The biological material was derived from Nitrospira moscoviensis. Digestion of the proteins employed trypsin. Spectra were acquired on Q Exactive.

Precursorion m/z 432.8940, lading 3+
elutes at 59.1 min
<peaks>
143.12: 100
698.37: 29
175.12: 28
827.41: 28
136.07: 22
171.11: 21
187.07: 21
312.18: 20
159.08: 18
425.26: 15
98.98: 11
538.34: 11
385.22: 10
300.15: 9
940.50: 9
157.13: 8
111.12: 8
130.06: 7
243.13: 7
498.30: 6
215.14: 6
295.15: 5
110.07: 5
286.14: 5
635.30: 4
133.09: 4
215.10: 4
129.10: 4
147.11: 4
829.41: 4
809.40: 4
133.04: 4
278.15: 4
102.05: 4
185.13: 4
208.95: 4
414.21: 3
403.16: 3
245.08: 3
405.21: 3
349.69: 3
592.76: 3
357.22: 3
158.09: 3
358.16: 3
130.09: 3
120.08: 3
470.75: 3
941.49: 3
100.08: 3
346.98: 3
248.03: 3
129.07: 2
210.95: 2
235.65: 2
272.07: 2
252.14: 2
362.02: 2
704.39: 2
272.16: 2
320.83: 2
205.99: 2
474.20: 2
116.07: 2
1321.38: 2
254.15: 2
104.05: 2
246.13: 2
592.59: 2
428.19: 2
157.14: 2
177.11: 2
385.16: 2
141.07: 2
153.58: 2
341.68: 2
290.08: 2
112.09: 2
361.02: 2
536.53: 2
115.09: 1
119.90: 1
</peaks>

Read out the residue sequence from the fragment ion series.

With m/z 432.8940 and charge 3+, the precursor has a neutral mass of 1295.660 Da.

With water plus a proton (19.018) as the starting point, the y ladder from the C-terminus reads:
y1 175.12: +156.10 = R
y2 312.18: +137.06 = H
y3 425.26: +113.08 = L/I
y4 538.34: +113.08 = L/I
y5 698.37: +160.03 = C(+57.02)
y6 827.41: +129.04 = E
y7 940.50: +113.09 = L/I
From the last y ion up to MH+: 356.17 = an unread stretch

We read the b series from the N-terminus, starting from a proton (1.007):
b2 171.11: +170.10 = a gap, perhaps A + V, or G + L/I
b3 286.14: +115.03 = D

Joining the ladders at b 286.14 and y 940.50: 71.03 = A

Reading, N- to C-terminus: <170.10>DALEC(cam)LLHR (unresolved stretches are given as masses). L is written for L/I.

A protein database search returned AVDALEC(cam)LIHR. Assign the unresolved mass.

170.10 = AV (calculated 170.106)
Its calculated mass is 1295.666 Da, and the precursor gives 1295.660.

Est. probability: 99%
Peaks accounted for:
102.05: imm E
110.07: imm H
112.09: imm R-NH3
133.04: imm C(cam)
143.12: a2
157.13: int(AL-CO)
158.09: y1-NH3
159.08: int(DA-CO)
171.11: b2
175.12: y1
185.13: int(AL)
187.07: int(DA)
215.10: int(VD)
215.14: int(LE-CO)
243.13: int(LE)
286.14: b3
295.15: y2-NH3
300.15: int(DAL)
312.18: y2
349.69: y5++
403.16: int(LEC(cam))
405.21: y6-H2O++
414.21: y6++
425.26: y3
470.75: y7++
474.20: int(ALEC(cam))
538.34: y4
698.37: y5
809.40: y6-H2O
827.41: y6
940.50: y7